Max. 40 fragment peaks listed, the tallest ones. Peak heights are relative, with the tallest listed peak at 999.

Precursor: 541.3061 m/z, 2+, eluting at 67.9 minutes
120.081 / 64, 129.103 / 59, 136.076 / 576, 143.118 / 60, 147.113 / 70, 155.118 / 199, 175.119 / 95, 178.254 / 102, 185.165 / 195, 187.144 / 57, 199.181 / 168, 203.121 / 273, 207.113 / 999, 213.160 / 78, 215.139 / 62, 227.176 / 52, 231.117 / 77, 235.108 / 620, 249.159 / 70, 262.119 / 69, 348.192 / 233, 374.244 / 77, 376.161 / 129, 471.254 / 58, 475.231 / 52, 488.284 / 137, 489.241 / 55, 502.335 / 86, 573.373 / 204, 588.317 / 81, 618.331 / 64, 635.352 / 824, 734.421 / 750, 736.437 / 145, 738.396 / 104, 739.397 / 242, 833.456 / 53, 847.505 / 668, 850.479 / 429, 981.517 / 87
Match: AYLVFNNLK
ID confidence: very strong
Molecular formula: C52H80N12O13
Calculated monoisotopic mass: 1080.5968 Da
Precursor error: +0.8 ppm
Matched intensity: 68%
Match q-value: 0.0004
Stretches of unproven order: A1-Y2, N7-L8
Fragment assignments: 207.113 [a2] | 635.352 [y5] | 734.421 [y6] | 847.505 [y7] | 235.108 [b2] | 136.076 [immonium Y] | 348.192 [b3] | 185.165 [int. LV-CO] | 488.284 [y4] | 376.161 [int. FNN] | 213.160 [int. LV] | 374.244 [y3] | 147.113 [y1] | 262.119 [int. FN] | 618.331 [y5-NH3] | 120.081 [immonium F] | 129.103 [y1-H2O] | 471.254 [y4-NH3] | 475.231 [int. VFNN]
Apparently also in the isolation window: VMNYATLLR [z=2] - 175.119 [y1] | 231.117 [b2] | 502.335 [y4] | 573.373 [y5] | 736.437 [y6] | 850.479 [y7] | 981.517 [y8]

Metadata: Biological source: Moorella thermoacetica ATCC 39073. Sample details: strain: ATCC 39073. Cleavage enzyme: trypsin. Fragment spectra were generated by HCD and measured on Orbitrap Fusion Lumos.